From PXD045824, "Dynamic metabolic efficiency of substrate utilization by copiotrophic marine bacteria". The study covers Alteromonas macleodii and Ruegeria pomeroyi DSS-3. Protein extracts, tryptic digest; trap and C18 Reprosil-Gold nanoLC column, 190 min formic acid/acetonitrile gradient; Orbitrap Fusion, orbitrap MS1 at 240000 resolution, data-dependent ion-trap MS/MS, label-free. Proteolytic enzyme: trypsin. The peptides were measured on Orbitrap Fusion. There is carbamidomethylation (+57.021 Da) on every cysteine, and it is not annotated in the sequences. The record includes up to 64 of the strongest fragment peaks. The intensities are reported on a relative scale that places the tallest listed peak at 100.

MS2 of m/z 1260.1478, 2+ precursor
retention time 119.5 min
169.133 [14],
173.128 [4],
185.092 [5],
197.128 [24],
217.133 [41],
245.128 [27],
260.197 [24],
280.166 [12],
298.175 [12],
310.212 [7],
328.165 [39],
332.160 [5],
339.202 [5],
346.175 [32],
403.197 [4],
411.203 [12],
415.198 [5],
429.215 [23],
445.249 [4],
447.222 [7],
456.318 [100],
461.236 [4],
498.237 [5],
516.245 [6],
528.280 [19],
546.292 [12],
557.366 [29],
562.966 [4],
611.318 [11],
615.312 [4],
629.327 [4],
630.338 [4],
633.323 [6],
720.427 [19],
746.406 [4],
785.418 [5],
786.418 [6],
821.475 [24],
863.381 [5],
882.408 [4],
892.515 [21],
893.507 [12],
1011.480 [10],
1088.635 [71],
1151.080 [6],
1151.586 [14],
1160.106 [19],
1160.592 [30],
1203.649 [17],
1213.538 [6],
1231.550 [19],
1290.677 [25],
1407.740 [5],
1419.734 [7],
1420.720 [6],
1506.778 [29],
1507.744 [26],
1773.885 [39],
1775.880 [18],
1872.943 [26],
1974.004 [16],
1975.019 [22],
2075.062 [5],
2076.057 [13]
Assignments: [(169.133, "PV-CO internal"), (173.128, "a2"), (185.092, "SP internal"), (197.128, "PV internal"), (217.133, "PF-CO internal"), (245.128, "PF internal"), (260.197, "y2"), (280.166, "b3-H2O"), (298.175, "b3"), (310.212, "PVI internal"), (328.165, "PFT-H2O internal"), (332.160, "SPF internal"), (346.175, "PFT internal"), (445.249, "b4"), (447.222, "PFTT internal"), (456.318, "y4"), (461.236, "YTPV internal"), (528.280, "b5-H2O"), (546.292, "b5"), (557.366, "y5"), (629.327, "b6-H2O"), (633.323, "PVATYT internal"), (720.427, "y6"), (746.406, "b7"), (821.475, "y7"), (892.515, "y8"), (1088.635, "y10"), (1151.080, "y22-H2O 2+"), (1151.586, "y22-NH3 2+"), (1203.649, "y11"), (1290.677, "y12"), (1419.734, "y13"), (1506.778, "y14"), (1773.885, "y17"), (1872.943, "y18"), (1974.004, "y19"), (1975.019, "y19 13C"), (2075.062, "y20")]
Top hit: LSPFTTVN(-17.03)GISESDPVATYTPVIK
Conf.: 70%
Neutral mass: 2518.281 Da